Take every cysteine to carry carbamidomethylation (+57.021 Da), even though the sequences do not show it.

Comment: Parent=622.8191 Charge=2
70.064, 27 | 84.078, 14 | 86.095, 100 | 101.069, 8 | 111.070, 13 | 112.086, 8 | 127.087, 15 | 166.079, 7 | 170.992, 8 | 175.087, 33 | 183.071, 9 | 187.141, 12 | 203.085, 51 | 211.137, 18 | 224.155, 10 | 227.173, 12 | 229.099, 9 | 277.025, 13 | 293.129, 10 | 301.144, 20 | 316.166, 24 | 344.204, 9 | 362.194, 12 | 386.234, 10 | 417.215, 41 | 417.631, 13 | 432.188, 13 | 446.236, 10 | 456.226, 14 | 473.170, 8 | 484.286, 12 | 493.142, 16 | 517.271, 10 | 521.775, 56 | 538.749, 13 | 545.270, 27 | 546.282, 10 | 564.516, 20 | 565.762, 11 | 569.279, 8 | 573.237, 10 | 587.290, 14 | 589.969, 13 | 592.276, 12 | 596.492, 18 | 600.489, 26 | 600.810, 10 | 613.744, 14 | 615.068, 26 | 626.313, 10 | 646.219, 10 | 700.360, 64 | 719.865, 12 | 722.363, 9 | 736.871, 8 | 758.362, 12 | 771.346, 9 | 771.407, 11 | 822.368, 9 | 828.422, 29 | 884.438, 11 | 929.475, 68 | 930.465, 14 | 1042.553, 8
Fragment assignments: 700.360 (y6) | 771.407 (y7 +A) | 828.422 (y8 +G) | 587.290 (y11++ +M(+15.99)VV) | 417.215 (b4) | 545.270 (b6 +GA) | 884.438 (b9 +PLE) | 456.226 (b5-H2O) | 70.064 (immonium P) | 86.095 (immonium L/I) | 112.086 (immonium R-NH3)
Sequence: AM(+15.99)VVGAPLEDAR (probable)
Precursor mass error: +0.5 ppm
Intensity explained: 30%
Bond coverage: 5 of 11
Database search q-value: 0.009
Source protein: SH3 domain-containing protein (L484_019422, W9SFI3)
Order not fixed by the main ion series: M2-V4, P7-E9, D10-R12

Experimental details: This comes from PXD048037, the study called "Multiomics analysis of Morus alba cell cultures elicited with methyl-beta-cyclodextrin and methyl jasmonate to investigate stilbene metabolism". The origin of the sample is Morus alba. Experimental condition: material: suspension culture cells; extract: total protein, phenol extraction, tryptic digest. Digestion was done with trypsin. The measurements used 6550 iFunnel Q-TOF LC/MS as the mass spectrometer and CID for fragmentation.